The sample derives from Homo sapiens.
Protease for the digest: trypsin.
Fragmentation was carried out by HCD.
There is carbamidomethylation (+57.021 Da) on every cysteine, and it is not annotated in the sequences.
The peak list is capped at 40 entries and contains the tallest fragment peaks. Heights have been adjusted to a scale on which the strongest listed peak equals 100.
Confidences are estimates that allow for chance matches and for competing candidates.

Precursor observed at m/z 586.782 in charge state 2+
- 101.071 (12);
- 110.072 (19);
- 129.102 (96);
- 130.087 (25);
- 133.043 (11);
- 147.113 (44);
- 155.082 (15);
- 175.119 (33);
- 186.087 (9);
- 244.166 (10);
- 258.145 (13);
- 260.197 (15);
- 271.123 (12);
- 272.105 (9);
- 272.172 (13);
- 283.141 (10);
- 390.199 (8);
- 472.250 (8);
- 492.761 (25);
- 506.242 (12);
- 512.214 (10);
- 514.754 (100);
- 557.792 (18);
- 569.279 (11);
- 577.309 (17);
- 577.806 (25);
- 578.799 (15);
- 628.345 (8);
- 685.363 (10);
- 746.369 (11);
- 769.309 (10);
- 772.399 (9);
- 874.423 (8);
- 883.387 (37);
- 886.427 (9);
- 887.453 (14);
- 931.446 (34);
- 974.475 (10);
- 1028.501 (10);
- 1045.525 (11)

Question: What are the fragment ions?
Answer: 147.113 [y1 +K], 260.197 [y2 +L], 746.369 [y6], 874.423 [y7 +Q], 931.446 [y8 +G], 1028.501 [y9 +P], 514.754 [y9++], 129.102 [y1-H2O], 130.087 [y1-NH3], 506.242 [y9-NH3++], 283.141 [int(PGQ)], 512.214 [int(PGQND)], 101.071 [immonium Q]

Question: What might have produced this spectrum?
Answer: GSPGQNDQELK
Match confidence: 0.99

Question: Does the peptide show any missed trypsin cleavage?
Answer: No missed cleavages.

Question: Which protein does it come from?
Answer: tRNA dimethylallyltransferase (TRIT1, Q9H3H1), residues 454 to 464.

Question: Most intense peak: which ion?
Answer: You are looking at y9++ at m/z 514.754, which corresponds to the last 9 residues (PGQNDQELK), charge 2+.